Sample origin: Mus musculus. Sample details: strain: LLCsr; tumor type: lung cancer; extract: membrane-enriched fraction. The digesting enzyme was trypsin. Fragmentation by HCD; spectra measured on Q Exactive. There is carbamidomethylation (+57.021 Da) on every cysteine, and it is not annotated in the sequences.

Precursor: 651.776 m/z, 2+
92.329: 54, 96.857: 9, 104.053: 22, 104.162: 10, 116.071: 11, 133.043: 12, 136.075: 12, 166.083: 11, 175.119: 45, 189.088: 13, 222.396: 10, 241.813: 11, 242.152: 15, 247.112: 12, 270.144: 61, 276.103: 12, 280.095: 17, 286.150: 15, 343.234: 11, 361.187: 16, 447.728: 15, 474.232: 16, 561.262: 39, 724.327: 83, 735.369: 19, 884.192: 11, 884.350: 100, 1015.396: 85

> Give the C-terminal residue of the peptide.
Arginine [R].

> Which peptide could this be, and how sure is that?
STVMCYSPSDR, 0.99

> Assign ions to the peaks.
imm(M) = 104.053 | imm(C(cam)) = 133.043 | imm(Y) = 136.075 | y1 = 175.119 | b2 = 189.088 | b3-H2O = 270.144 | y4 = 474.232 | y5 = 561.262 | y6 = 724.327 | y7 = 884.350 | y8 = 1015.396

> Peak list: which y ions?
y1, y4, y5, y6, y7 and y8.